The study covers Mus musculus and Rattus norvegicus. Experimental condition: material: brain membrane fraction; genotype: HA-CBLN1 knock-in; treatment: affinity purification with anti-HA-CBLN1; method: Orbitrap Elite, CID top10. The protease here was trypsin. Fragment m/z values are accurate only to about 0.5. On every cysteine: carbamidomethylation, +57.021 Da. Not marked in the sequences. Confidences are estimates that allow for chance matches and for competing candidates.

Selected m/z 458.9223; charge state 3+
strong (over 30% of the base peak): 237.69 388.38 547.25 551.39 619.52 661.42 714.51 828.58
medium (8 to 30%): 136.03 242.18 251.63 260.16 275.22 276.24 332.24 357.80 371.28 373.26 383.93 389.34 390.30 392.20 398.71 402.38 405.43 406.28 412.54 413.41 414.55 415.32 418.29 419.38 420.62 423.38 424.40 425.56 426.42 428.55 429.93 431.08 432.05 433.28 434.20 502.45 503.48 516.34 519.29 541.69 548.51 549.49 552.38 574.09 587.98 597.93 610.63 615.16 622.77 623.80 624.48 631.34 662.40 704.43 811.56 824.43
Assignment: HE[Dehydrated]GLKNYYLKK (probable)
PTMs: dehydration on E2
Intensity explained: 40%
Cleavages seen: 7 of 10
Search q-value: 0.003
Observed mass: 1373.745 Da
Labelled peaks:
275.22  y2
357.80  y5++
388.38  y3
547.25  b5
551.39  y4
552.38  y4 isotope
615.16  b10++
619.52  y10++
661.42  b6
662.40  b6 isotope
714.51  y5
824.43  b7
828.58  y6